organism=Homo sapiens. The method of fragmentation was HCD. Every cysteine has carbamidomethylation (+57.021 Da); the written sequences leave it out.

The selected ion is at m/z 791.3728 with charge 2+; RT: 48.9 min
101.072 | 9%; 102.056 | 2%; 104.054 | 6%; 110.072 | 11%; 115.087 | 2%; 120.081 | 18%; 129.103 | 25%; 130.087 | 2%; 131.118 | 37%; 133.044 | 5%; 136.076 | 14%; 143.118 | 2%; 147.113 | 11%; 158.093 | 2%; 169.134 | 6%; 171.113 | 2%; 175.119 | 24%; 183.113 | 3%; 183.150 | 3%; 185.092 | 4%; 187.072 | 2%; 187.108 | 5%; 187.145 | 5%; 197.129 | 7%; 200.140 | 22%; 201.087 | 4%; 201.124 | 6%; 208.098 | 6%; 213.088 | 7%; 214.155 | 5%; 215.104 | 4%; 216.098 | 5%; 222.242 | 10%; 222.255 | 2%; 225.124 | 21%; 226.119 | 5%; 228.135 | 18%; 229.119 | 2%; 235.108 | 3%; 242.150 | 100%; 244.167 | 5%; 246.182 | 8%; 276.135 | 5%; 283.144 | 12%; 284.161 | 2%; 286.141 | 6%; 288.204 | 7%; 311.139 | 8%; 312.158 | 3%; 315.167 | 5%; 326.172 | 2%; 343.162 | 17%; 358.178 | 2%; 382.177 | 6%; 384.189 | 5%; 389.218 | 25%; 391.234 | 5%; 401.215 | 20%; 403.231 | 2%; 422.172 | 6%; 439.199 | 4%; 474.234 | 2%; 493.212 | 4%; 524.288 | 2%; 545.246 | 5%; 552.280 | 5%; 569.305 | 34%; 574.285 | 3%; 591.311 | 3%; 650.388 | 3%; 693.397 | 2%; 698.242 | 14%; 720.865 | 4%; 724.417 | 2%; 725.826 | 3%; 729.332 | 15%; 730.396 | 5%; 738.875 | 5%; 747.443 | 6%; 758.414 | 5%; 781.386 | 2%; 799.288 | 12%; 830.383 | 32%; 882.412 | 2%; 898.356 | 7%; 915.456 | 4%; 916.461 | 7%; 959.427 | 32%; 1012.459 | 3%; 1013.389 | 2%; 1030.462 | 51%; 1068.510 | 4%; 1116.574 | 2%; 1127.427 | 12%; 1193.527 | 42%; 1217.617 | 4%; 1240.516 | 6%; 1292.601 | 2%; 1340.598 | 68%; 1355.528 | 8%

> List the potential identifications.
LQFYAETCPAPER - near certain, 99%

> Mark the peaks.
242.15	b_2
1340.60	y_11
1030.46	y_9
1193.53	y_10
569.31	y_5
959.43	y_8
830.38	y_7
389.22	b_3
175.12	y_1
225.12	b_2-NH3
401.22	y_3
120.08	F immonium
729.33	y_6
136.08	Y immonium
283.14	FY-CO internal
101.07	Q immonium
311.14	FY internal
382.18	FYA internal
384.19	y_3-NH3
214.16	a_2
276.14	QF internal
552.28	b_4
133.04	C(cam) immonium
201.09	AE internal
439.20	QFY internal
235.11	YA internal
725.83	y_12-H2O^2
1012.46	y_9-H2O
158.09	y_1-NH3
102.06	E immonium
524.29	a_4

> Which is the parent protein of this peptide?
Unconventional myosin-Ic (MYO1C, O00159), residues 154 to 166.

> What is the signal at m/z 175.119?
Identity of m/z 175.119: y_1 - the last residue (R), charge 1+.

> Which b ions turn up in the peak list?
b2, b3 and b4.

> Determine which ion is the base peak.
m/z 242.150 is assigned as b_2, that is, the first 2 residues (LQ), charge 1+.